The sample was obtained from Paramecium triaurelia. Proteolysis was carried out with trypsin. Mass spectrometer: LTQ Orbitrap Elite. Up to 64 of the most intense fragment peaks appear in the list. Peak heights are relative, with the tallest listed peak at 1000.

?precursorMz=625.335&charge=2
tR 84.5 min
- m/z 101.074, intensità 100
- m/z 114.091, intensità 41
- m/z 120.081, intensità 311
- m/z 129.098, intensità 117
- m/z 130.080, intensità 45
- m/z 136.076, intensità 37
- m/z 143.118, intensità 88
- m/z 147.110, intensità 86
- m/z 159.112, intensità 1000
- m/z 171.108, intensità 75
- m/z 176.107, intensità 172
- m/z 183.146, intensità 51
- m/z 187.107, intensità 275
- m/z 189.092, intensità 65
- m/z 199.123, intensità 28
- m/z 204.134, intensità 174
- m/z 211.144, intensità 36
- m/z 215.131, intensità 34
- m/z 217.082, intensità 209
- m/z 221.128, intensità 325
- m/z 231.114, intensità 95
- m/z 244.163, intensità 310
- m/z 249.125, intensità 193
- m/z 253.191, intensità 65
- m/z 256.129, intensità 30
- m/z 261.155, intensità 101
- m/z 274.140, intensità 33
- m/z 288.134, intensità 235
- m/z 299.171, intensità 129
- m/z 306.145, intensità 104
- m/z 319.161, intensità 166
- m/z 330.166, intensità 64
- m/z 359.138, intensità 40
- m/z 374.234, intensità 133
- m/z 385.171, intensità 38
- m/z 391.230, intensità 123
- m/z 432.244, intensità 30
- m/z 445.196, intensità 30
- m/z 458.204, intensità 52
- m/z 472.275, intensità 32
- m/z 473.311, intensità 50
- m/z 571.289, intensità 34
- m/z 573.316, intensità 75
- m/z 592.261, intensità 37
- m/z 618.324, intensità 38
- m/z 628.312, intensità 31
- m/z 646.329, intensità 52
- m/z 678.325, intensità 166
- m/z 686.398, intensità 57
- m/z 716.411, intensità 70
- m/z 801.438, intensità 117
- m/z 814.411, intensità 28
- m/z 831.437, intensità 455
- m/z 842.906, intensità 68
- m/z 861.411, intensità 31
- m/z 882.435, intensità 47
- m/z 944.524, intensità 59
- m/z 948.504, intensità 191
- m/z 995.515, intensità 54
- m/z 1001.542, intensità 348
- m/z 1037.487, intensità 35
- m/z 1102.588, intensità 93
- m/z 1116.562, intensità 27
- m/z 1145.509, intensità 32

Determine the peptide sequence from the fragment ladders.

Since the precursor at m/z 625.335 has charge 2+, its neutral mass is 1248.655 Da.

We read the y series from the C-terminus, starting from water plus a proton (19.018):
y2 261.155: +242.137 = possibly E + L/I, or K + N (order not shown)
y3 374.234: +113.079 = L/I
y4 473.311: +99.077 = V
y6 716.411: +243.100 = possibly D + Q, or E + N, or G + W (order not shown)
y7 831.437: +115.026 = tentatively D
y8 944.524: +113.087 = L/I
y9 1001.542: +57.018 = G
y10 1102.588: +101.046 = T
Remaining mass between the last y ion and MH+: 147.07 = F

b ladder from the N-terminus, baseline proton = 1.007:
b2 249.125: +248.118 = possibly F + T (order not shown)
b3 306.145: +57.020 = G

That gives FTGL[gap 115.026][gap 243.100]VL[gap 242.137]; these steps do not settle the rest. L is written for L/I.

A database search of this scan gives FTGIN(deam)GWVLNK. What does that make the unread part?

N(deam) weighs 115.027, for the gap of 115.026.
GW weighs 243.101, for the gap of 243.100.
NK weighs 242.138, for the gap of 242.137.
The whole peptide comes to 1248.650 Da, against 1248.655 measured.

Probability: 99%
Annotated peaks: {"831.437": "y7", "1001.542": "y9", "221.128": "a2", "120.081": "immonium F", "288.134": "b3-H2O", "249.125": "b2", "374.234": "y3", "306.145": "b3", "261.155": "y2", "231.114": "b2-H2O", "1102.588": "y10", "716.411": "y6", "944.524": "y8", "458.204": "int. N(deam)GWV", "473.311": "y4", "814.411": "y7-NH3"}